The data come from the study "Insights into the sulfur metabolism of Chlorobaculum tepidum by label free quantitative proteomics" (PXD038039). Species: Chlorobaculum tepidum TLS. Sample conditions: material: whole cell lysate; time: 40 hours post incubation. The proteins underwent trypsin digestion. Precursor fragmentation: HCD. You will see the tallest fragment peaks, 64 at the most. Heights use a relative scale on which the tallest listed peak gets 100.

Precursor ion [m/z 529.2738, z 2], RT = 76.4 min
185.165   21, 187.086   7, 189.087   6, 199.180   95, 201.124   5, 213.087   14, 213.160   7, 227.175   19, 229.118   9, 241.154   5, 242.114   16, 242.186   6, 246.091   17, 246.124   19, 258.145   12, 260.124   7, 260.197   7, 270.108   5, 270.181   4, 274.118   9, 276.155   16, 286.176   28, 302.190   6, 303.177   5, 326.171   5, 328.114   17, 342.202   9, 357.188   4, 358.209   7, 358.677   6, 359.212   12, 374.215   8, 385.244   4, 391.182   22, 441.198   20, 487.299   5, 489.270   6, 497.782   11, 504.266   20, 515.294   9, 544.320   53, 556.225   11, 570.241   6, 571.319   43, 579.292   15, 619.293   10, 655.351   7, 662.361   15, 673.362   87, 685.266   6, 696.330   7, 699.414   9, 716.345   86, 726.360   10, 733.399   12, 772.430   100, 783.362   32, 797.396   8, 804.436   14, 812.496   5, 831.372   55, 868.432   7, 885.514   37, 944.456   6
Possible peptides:
1) LIDPDIDEK (99%)
PTMs: none | Mass error: -0.8 ppm | Backbone bonds with an ion: 7 of 8 | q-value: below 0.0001 | Measured neutral mass: 1056.533 Da | Residues whose order the peaks leave open: E8-K9
Assignments: 199.180: a2, 227.175: b2, 258.145: y2-H2O, 276.155: y2, 326.171: internal IDP, 328.114: internal DPD, 342.202: b3, 358.677: y6^2, 391.182: y3, 441.198: internal IDPD, 504.266: y4, 570.241: internal PDIDE, 619.293: y5, 716.345: y6, 831.372: y7, 944.456: y8
Probable co-eluting peptide: TAIVEGIAQR (2+, m/z 529.30): 286.176: b3, 303.177: y2, 374.215: y3, 385.244: b4, 487.299: y4, 544.320: y5, 673.362: y6, 772.430: y7, 885.514: y8